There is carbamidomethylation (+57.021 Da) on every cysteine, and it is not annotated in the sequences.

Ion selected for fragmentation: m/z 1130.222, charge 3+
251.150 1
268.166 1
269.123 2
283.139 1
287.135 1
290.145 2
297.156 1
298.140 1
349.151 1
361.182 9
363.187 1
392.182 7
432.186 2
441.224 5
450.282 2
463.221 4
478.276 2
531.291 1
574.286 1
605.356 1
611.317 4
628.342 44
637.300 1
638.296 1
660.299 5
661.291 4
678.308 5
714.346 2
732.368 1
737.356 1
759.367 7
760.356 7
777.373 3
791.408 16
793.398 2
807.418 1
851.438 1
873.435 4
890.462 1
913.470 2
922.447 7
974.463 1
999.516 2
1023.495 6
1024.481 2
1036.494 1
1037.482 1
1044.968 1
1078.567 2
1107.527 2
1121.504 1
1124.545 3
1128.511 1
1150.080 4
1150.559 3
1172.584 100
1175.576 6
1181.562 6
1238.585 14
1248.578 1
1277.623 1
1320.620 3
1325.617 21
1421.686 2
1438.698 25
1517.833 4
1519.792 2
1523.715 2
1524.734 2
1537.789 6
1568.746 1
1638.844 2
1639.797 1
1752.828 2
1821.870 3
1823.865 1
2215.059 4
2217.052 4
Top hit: MKCDIDIRKDLYANNVLSGGTTMYPGIADR isolated at M+1, 0.80
Interpreted peaks:
y2 +DR	290.145
y3 +A	361.182
y5 +GI	531.291
y6 +P	628.342
y7 +Y	791.408
y8 +M	922.447
y9 +T	1023.495
y10 +T	1124.545
y11 +G	1181.562
y12 +G	1238.585
y13 +S	1325.617
y14 +L	1438.698
y15 +V	1537.789
y6-NH3	611.317
y10-NH3	1107.527
y14-NH3	1421.686
a3	392.182
int. PGI	268.166
int. YAN	349.151
int. DLYA	463.221

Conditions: The sample was sourced from Homo sapiens. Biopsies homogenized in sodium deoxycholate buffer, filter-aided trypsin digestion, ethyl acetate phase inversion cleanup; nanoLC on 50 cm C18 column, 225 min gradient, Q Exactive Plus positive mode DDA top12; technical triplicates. Sample conditions: material: colon mucosa biopsy; clinical group: rheumatoid arthritis, gastrointestinal healthy; method: label-free LC-MS/MS, Q Exactive Plus, positive DDA. Tandem mass spectra were obtained by HCD.